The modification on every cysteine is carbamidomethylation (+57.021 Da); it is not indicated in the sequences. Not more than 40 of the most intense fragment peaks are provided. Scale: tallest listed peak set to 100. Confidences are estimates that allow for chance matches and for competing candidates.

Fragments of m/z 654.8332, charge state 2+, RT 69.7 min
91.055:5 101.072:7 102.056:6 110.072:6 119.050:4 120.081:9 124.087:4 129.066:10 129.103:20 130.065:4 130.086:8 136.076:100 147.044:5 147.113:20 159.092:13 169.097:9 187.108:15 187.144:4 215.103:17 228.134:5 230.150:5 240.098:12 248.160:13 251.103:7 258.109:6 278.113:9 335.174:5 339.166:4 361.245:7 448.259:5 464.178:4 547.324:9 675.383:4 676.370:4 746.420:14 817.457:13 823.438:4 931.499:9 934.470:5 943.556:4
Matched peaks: [(136.08, "immonium Y"), (129.10, "y1-H2O+"), (147.11, "y1+"), (215.10, "b2+"), (187.11, "a2+"), (746.42, "y6+"), (817.46, "y7+"), (159.09, "immonium W"), (248.16, "y2+"), (278.11, "YN internal"), (931.50, "y8+"), (547.32, "y4+"), (130.09, "y1-NH3+"), (361.25, "y3+"), (101.07, "immonium Q"), (230.15, "y2-H2O+"), (675.38, "y5+"), (464.18, "DYNA internal")]
First choice: VDYNAAQWLTK, probability 99%
Modified residues: none
Formula: C60H89N15O18
Calculated monoisotopic mass: 1307.6510 Da
Intensity explained: 69%
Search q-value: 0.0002

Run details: The peptides result from digestion with trypsin. For these measurements the instrument was Q Exactive.